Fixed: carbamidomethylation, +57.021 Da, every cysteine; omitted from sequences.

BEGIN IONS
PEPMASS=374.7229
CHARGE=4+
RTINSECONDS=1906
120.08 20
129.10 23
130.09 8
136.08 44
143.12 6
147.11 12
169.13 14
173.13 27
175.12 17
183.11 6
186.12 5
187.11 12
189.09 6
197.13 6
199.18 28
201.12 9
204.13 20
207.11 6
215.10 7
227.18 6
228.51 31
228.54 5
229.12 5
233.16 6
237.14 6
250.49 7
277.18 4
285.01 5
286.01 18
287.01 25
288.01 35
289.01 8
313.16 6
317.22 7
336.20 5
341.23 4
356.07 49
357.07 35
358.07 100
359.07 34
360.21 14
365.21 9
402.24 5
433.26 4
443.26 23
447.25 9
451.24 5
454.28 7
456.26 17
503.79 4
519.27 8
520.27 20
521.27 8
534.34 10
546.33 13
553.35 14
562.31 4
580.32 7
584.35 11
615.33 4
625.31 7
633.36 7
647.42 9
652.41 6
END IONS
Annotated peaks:
- y1 +K, 147.11
- y2 +G, 204.13
- y3 +I, 317.22
- y4 +H, 454.28
- y5 +V, 553.35
- y5^2+, 277.18
- y6 +V, 652.41
- y7^3+ +P, 250.49
- b3 +RLA, 341.23
- b4 +D, 456.26
- b5 +K, 584.35
- y1-H2O, 129.10
- y1-NH3, 130.09
- y2-H2O, 186.12
- y2-NH3, 187.11
- b6-H2O^2+, 365.21
- internal-VVH, 336.20
- immonium Y, 136.08
Peptide matches:
- RLADKYPVVHIGK - 99%
Monoisotopic mass: 1494.8671 Da; Matched intensity: 24%; From protein: Procollagen-lysine,2-oxoglutarate 5-dioxygenase 2 (PLOD2, O00469); Protein positions: 149-161; Organism: Homo sapiens

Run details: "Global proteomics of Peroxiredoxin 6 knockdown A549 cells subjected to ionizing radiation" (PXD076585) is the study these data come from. The analysed material came from Homo sapiens. Sample details: strain: A549; material: cells. Peptides were generated by digestion with trypsin. Acquired on Orbitrap Exploris 480 with HCD.